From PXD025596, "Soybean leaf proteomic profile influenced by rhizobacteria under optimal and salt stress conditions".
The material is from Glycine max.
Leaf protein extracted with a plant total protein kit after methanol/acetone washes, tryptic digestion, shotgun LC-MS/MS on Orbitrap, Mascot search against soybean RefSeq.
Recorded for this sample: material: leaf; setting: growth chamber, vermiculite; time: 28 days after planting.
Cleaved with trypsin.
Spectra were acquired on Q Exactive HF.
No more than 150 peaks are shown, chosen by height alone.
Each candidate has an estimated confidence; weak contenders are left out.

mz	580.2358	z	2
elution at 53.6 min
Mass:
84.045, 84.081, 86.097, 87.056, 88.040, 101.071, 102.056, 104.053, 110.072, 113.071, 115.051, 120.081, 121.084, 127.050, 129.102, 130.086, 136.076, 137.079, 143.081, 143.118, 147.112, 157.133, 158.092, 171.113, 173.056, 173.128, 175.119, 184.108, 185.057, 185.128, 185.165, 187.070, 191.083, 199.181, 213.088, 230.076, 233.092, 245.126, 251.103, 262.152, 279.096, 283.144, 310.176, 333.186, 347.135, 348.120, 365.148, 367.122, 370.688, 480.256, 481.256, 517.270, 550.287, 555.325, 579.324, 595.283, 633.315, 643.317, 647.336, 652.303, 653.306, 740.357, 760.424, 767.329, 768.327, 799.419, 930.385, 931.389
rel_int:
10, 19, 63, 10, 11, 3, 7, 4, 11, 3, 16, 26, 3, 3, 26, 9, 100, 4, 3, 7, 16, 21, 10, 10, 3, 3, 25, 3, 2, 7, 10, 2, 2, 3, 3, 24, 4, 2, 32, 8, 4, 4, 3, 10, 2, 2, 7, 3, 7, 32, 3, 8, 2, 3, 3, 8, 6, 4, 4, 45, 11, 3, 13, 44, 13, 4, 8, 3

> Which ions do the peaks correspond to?
175.119	y1
262.152	y2
333.186	y3
480.256	y4
595.283	y5
652.303	y6
767.329	y7
930.385	y8
115.051	b2
230.076	b3
158.092	y1-NH3
245.126	y2-NH3
87.056	a2
173.056	GD internal
251.103	DY-CO internal
279.096	DY internal
88.040	immonium D
120.081	immonium F
136.076	immonium Y
121.084	immonium F isotope
137.079	immonium Y isotope
481.256	y4 isotope
653.306	y6 isotope
768.327	y7 isotope
931.389	y8 isotope

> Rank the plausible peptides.
GGDYDGDFASR
Match probability: 99%
Other contenders: none

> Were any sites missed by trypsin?
Zero.